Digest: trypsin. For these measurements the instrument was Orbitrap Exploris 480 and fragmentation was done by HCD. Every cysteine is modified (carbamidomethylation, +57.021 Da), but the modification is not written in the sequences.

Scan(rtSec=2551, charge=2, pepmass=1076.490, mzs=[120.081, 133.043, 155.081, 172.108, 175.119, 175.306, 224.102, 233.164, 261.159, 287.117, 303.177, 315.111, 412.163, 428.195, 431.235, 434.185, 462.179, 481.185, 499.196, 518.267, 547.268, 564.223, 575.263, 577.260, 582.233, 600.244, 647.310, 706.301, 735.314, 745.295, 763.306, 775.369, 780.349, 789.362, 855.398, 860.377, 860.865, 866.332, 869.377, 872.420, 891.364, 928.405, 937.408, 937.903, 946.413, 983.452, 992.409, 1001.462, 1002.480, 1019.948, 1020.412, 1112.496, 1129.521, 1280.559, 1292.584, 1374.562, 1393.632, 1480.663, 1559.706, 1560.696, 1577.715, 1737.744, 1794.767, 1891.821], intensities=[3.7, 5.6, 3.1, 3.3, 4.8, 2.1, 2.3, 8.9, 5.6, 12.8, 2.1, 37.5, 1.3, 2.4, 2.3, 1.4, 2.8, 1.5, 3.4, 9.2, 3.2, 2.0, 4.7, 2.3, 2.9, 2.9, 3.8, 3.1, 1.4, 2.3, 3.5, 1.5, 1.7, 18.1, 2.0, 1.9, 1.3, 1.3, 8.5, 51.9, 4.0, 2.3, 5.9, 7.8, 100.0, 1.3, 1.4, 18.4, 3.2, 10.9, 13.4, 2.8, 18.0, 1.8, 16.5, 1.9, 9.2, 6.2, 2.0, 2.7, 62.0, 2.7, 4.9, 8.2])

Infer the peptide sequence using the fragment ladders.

Converting the precursor at m/z 1076.490 (2+) to neutral mass gives 2150.965 Da.

From a start of water plus a proton (19.018), the y ions read from the C-terminal end:
y1 175.119: +156.101 = R
y2 303.177: +128.058 = Q
y3 431.235: +128.058 = Q
y4 518.267: +87.032 = S
y5 647.310: +129.043 = E
y6 775.369: +128.059 = Q
y7 872.420: +97.051 = P
y8 1001.462: +129.042 = E
y9 1129.521: +128.059 = Q
y10 1292.584: +163.063 = Y
y11 1393.632: +101.048 = T
y12 1480.663: +87.031 = S
y13 1577.715: +97.052 = P
y14 1737.744: +160.029 = C(+57.02)
y15 1794.767: +57.023 = G
y16 1891.821: +97.054 = P
MH+ - last y ion: 260.15 = possibly F + L/I (order not shown)

The b ions, taken from the N-terminus, build up from a proton (1.007):
b2 261.159: +260.152 = possibly F + L/I (order not shown)
b? 575.263: +314.104 = residues not identified by this step
b? 1280.559: +705.296 = residues not identified by this step

Result: <gap 260.152>PGCPSTYQEPQESQQR, incomplete where a mass is shown.

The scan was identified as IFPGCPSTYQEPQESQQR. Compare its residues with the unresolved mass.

260.152 Da is IF, whose residues add up to 260.152.
Whole peptide: calculated 2150.969 Da, measured 2150.965.

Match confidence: 99%
Matched peaks: immonium F at 120.081 | immonium C(cam) at 133.043 | internal PG at 155.081 | y1 at 175.119 | a2 at 233.164 | b2 at 261.159 | y2 at 303.177 | internal PGC at 315.111 | internal PGCP at 412.163 | y3 at 431.235 | internal FPGC at 462.179 | internal PGCPS at 499.196 | y4 at 518.267 | a5 at 547.268 | b5 at 575.263 | internal PSTYQ at 577.260 | internal PGCPST at 600.244 | y5 at 647.310 | internal PSTYQE at 706.301 | y6 at 775.369 | y13-H2O++ at 780.349 | y13++ at 789.362 | y7-NH3 at 855.398 | y14-H2O++ at 860.377 | y14-NH3++ at 860.865 | y14++ at 869.377 | y7 at 872.420 | y16-H2O++ at 937.408 | y16-NH3++ at 937.903 | y16++ at 946.413 | y8-H2O at 983.452 | y8 at 1001.462 | y17++ at 1019.948 | y9-NH3 at 1112.496 | y9 at 1129.521 | b11 at 1280.559 | y10 at 1292.584 | y11 at 1393.632 | y12 at 1480.663 | y13-H2O at 1559.706 | y13-NH3 at 1560.696 | y13 at 1577.715 | y14 at 1737.744 | y15 at 1794.767 | y16 at 1891.821